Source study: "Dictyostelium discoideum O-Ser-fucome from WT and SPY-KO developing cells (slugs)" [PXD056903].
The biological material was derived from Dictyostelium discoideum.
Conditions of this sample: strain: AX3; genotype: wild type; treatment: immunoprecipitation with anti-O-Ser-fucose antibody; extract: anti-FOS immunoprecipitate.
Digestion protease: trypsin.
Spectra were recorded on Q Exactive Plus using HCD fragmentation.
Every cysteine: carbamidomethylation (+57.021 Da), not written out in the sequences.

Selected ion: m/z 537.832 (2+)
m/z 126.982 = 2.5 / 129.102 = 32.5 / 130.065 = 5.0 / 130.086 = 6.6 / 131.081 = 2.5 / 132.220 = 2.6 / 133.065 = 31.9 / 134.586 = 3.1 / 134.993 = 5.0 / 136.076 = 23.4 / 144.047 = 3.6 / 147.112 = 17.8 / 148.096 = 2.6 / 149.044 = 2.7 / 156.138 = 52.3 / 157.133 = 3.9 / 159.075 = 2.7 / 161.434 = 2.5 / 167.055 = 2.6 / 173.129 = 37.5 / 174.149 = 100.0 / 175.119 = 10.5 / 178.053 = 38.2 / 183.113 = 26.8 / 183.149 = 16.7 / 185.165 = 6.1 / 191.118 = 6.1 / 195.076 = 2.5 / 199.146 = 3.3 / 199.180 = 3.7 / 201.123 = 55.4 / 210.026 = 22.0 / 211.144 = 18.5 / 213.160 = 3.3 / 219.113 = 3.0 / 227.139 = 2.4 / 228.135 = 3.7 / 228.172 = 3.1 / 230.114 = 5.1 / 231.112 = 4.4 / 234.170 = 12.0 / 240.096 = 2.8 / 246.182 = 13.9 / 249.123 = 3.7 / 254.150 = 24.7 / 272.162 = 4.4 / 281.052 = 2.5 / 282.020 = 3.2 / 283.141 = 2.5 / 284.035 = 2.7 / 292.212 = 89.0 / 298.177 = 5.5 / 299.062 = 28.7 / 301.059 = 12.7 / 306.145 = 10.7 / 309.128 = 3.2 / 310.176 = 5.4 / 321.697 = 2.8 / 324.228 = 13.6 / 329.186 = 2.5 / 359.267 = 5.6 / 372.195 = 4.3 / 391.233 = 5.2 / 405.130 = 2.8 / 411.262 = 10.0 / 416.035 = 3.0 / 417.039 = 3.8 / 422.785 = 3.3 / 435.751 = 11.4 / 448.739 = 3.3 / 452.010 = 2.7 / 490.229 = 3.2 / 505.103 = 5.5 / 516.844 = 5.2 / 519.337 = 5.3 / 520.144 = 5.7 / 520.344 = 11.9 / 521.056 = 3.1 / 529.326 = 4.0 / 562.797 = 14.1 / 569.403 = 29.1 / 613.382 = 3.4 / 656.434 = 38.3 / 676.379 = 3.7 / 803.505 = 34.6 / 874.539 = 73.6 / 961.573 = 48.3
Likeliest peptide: ISAFSPLLVK
Probability correct: 99%
Mods: none; Elemental formula: C52H87N11O13; Calculated mass: 1073.6485 Da; Protein: Translation initiation factor eIF2B subunit epsilon (eif2b5, Q54RF3); Taxon: Dictyostelium discoideum; Precursor neutral mass: 1073.649 Da; Order not shown by the fragments: P6-L7
Identified fragments:
mz,ion
874.539,y8
201.123,b2
961.573,y9
656.434,y6
173.129,a2
803.505,y7
129.102,y1-H2O
569.403,y5
183.113,b2-H2O
254.150,b3-H2O
147.112,y1
246.182,y2
324.228,int. PLL
306.145,int. SAF
411.262,int. SPLL
130.086,y1-NH3
359.267,y3
298.177,int. SPL
272.162,b3
228.172,y2-H2O